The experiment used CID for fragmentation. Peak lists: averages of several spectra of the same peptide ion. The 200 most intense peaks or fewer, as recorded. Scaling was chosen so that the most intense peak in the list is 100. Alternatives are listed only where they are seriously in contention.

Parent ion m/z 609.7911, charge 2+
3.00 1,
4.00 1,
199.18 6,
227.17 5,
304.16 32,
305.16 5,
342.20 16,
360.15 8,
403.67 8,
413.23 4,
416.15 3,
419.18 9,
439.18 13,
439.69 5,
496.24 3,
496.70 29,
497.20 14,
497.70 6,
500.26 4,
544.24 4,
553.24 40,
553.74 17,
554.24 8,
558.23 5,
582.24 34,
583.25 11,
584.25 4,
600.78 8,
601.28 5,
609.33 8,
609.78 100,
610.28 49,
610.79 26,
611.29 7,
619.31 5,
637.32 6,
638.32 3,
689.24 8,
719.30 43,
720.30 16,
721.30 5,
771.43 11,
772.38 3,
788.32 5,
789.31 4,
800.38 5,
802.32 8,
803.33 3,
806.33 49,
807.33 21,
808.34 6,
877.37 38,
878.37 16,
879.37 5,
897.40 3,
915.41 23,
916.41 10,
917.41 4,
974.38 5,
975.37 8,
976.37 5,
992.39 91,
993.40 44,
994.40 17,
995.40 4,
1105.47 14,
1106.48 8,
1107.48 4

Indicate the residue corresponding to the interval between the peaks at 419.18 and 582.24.
The gap is 163.06, which matches tyrosine (Y), residue mass 163.06.

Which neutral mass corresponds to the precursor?
Subtract 1.00728 from the m/z and multiply the result by 2: 1217.568 Da.

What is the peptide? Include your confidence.
LLDASHYDER, probability 99%

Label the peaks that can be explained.
199.18 is a2 | 227.17 is b2 | 304.16 is y2 | 305.16 is y2 13C | 342.20 is b3 | 360.15 is y5^2+ | 403.67 is y6^2+ | 413.23 is b4 | 416.15 is int HYD | 419.18 is y3 | 439.18 is y7^2+ | 439.69 is y7^2+ 13C | 496.70 is y8^2+ | 497.20 is y8^2+ 13C | 497.70 is y8^2+ 13C2 | 500.26 is b5 | 544.24 is y9-18^2+ | 553.24 is y9^2+ | 553.74 is y9^2+ 13C | 554.24 is y9^2+ 13C2 | 582.24 is y4 | 583.25 is y4 13C | 584.25 is y4 13C2 | 600.78 is precursor-18^2+ | 601.28 is precursor-18^2+ 13C | 609.33 is a6 | 609.78 is precursor^2+ | 610.28 is precursor^2+ 13C | 610.79 is precursor^2+ 13C2 | 611.29 is precursor^2+ 13C3 | 619.31 is b6-18 | 637.32 is b6 | 638.32 is b6 13C | 719.30 is y5 | 720.30 is y5 13C | 721.30 is y5 13C2 | 772.38 is a7 | 788.32 is y6-18 | 789.31 is y6-17 | 800.38 is b7 | 806.33 is y6 | 807.33 is y6 13C | 808.34 is y6 13C2 | 877.37 is y7 | 878.37 is y7 13C | 879.37 is y7 13C2 | 897.40 is b8-18 | 915.41 is b8 | 916.41 is b8 13C | 917.41 is b8 13C2 | 974.38 is y8-18 | 975.37 is y8-17 | 976.37 is y8-17 13C | 992.39 is y8 | 993.40 is y8 13C | 994.40 is y8 13C2 | 995.40 is y8 13C3 | 1105.47 is y9 | 1106.48 is y9 13C | 1107.48 is y9 13C2